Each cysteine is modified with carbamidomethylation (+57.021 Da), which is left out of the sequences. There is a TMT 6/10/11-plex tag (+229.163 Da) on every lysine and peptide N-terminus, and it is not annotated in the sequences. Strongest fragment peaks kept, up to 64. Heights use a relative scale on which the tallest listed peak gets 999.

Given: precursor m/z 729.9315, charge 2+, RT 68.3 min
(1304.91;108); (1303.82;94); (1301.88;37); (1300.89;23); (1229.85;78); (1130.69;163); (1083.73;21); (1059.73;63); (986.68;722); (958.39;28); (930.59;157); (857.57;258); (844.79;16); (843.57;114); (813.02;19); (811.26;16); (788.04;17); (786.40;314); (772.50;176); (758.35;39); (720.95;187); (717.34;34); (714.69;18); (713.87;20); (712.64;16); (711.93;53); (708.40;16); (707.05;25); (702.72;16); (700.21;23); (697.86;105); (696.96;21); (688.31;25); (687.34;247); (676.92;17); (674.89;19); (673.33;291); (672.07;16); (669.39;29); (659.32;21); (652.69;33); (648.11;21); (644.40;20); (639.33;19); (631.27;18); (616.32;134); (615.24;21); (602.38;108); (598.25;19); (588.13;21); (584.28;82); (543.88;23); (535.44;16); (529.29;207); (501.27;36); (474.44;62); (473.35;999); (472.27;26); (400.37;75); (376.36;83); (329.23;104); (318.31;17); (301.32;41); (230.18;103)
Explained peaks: 473.35 y2, 986.68 b8, 786.40 b6, 673.33 y4, 857.57 b7, 687.34 b5, 529.29 b3, 720.95 parent-H2O²⁺, 772.50 y5, 1130.69 y9, 930.59 y7, 616.32 b4, 843.57 y6, 602.38 y3, 329.23 b1, 376.36 y1, 400.37 b2, 1059.73 y8, 474.44 y2 M+1, 301.32 a1, 501.27 a3, 669.39 b5-H2O, 688.31 b5 M+1, 1083.73 b9, 659.32 a5
Best candidate: VAESAVAEPK (confident, 99%)
Formula: C59[13C]8H113N13[15N]2O20
Intensity explained: 78%
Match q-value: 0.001
Protein: Transcription elongation factor SPT5 (PAPYR_9632, A0ABQ8U7U9)
Location: 341-350
Protein's organism: Paratrimastix pyriformis
Termini: one end was not made by the enzyme
Order not fixed by the main ion series: none

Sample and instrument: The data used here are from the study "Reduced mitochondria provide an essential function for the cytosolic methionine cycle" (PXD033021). Species: Paratrimastix pyriformis. The sample: material: cells; tmt channels: differential centrifugation subcellular fractions (LOPIT). Peptides were generated by digestion with trypsin. Fragmentation was carried out by CID, with Orbitrap Fusion as the instrument. Expect fragment mass errors of up to 0.5 m/z.